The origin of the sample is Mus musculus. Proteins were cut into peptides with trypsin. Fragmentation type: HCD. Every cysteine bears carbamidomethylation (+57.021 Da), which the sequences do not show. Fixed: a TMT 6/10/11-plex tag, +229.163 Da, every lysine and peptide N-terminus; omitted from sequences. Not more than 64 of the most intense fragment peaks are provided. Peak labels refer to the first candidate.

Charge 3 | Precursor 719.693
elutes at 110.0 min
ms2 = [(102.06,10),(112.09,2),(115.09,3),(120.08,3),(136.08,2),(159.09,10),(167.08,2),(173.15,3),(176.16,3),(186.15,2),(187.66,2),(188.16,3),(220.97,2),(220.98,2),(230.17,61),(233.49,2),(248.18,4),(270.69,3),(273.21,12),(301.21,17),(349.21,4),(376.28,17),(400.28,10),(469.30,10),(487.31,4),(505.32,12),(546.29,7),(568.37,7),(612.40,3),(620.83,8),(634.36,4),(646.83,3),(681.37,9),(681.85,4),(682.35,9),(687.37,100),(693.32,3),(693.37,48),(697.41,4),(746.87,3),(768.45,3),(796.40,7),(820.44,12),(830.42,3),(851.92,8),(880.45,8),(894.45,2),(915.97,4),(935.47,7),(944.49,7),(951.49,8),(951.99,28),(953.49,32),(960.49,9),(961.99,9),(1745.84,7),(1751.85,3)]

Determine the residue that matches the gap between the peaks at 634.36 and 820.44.
The two peaks differ by 186.08; this matches tryptophan (W), residue mass 186.08.

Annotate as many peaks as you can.
- 376.28: y1
- 505.32: y2
- 634.36: y3
- 820.44: y4
- 935.47: y5
- 546.29: y6²⁺
- 681.85: y9²⁺
- 301.21: b1
- 400.28: b2
- 487.31: y2-H2O
- 830.42: y12-H3PO4²⁺
- 469.30: b3-H3PO4
- 568.37: b4-H3PO4
- 697.41: b5-H3PO4
- 768.45: b6-H3PO4
- 273.21: a1
- 102.06: imm(E)
- 112.09: imm(R-NH3)
- 159.09: imm(W)
- 230.17: cleaved tag

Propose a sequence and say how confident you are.
AVS(ph)VEAAERDWEEK
Confidence: 0.99

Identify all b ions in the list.
b1 and b2.